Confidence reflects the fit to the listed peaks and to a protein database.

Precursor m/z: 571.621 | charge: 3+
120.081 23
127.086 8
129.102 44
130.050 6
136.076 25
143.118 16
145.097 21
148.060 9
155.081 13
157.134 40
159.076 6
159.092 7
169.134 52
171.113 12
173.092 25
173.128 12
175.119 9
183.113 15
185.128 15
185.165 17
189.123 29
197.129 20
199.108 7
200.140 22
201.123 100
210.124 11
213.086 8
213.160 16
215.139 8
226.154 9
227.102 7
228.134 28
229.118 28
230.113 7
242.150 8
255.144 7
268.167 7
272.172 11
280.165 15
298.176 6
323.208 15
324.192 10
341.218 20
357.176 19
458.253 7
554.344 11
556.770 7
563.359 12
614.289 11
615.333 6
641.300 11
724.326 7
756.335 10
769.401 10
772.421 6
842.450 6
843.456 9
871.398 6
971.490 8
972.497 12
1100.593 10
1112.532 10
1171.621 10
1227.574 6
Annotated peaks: 189.123: y2; 229.118: b2; 357.176: b3; 641.300: b5; 756.335: b6; 1112.532: b9; 556.770: b9²⁺; 1227.574: b10; 614.289: b10²⁺; 171.113: y2-H2O; 201.123: a2; 280.165: internal PVT-H2O; 298.176: internal PVT; 120.081: F immonium
Sequence: DIQFHDKLDDPVTAV
How sure: 99%
Mods: none
Monoisotopic mass: 1711.8417 Da
Intensity explained: 30%
Backbone bonds with an ion: 7 of 14
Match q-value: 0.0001
Protein: Inosine-5'-monophosphate dehydrogenase (AA0117_g9015, A0A177DCH0)
Residues: 182-196
Neutral mass: 1711.841 Da
Peptide ends: one end was not made by the enzyme

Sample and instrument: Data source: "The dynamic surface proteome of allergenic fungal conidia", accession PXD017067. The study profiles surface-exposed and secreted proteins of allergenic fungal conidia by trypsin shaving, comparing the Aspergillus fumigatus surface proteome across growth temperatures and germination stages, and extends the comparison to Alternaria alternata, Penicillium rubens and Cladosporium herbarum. Enzymatic digestion was performed using trypsin. Mass spectrometer used: Q Exactive.